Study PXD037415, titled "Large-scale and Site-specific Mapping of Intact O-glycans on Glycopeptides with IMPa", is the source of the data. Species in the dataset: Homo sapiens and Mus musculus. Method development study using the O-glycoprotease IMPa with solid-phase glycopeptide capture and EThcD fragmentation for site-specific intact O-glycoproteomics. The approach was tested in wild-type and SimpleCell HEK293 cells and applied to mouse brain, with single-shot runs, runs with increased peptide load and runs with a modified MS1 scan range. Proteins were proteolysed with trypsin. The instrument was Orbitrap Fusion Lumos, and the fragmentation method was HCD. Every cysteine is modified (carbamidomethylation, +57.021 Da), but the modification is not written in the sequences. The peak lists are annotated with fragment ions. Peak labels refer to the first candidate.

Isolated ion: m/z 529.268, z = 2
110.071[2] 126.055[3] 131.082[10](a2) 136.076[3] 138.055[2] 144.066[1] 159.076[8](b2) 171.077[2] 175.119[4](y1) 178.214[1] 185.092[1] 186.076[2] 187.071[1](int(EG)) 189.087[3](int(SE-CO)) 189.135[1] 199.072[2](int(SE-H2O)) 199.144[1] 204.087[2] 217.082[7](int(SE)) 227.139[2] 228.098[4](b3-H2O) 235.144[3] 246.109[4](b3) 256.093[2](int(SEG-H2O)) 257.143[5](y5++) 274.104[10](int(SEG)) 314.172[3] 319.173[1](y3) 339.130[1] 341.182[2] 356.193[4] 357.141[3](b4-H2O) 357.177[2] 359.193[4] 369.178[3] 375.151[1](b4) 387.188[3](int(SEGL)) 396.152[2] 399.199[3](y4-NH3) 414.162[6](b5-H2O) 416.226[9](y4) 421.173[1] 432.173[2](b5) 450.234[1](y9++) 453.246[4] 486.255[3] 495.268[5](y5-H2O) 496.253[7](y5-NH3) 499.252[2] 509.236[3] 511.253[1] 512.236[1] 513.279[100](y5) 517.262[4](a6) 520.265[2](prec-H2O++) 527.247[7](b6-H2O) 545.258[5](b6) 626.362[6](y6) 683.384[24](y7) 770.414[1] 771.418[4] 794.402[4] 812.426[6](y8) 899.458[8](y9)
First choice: SASEGLPPGSR (prob. 0.99)
PTMs: none; Chemical formula: C43H72N14O17; Theoretical neutral mass: 1056.5200 Da; Intensity explained: 79%; From protein: 2',3'-cyclic-nucleotide 3'-phosphodiesterase (Cnp, P16330); Protein positions: 317-327; Observed mass: 1056.521 Da